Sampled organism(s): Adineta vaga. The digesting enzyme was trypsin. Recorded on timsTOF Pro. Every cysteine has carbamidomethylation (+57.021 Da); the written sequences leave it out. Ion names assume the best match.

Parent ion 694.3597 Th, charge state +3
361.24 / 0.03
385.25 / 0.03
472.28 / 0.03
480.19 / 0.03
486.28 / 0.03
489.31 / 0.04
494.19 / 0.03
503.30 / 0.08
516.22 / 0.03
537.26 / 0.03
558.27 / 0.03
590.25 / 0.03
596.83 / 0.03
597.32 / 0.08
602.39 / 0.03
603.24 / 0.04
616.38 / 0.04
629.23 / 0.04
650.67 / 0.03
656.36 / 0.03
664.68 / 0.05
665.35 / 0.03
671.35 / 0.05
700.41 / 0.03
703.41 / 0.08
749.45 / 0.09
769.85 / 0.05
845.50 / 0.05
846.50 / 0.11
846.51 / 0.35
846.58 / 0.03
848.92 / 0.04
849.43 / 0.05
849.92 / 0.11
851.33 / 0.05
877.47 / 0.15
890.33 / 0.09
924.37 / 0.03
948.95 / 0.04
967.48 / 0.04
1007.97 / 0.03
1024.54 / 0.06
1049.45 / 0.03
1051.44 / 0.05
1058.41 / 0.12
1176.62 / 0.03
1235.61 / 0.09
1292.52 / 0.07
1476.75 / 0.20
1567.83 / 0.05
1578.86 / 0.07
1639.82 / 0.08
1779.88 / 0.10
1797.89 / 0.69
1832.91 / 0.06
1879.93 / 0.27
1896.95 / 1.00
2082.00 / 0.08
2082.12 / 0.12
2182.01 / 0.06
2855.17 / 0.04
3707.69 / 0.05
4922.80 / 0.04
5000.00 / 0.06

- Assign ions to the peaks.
  y3 at 361.24 | y4 at 489.31 | y5 at 602.39 | y6 at 749.45 | y7 at 846.51 | y10 at 1176.62 | y12 at 1476.75 | y13 at 1639.82 | y14²⁺ at 848.92 | y15 at 1797.89 | y16 at 1896.95 | b4 at 385.25 | y4-NH3 at 472.28 | y15-H2O at 1779.88 | y16-NH3 at 1879.93 | internal-YDNT at 494.19 | internal-PFIQLT at 700.41 | y14²⁺+i at 849.43

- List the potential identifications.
  - AIVTGYHYDNTPFIQLTK (firm)
Likely also present: FDSHCGWPAFSSSIGTAVR/3 at m/z 694.65, with y5 at 503.30 | y6 at 616.38 | y7 at 703.41 | b7 at 890.33 | y10 at 1024.54 | b11 at 1292.52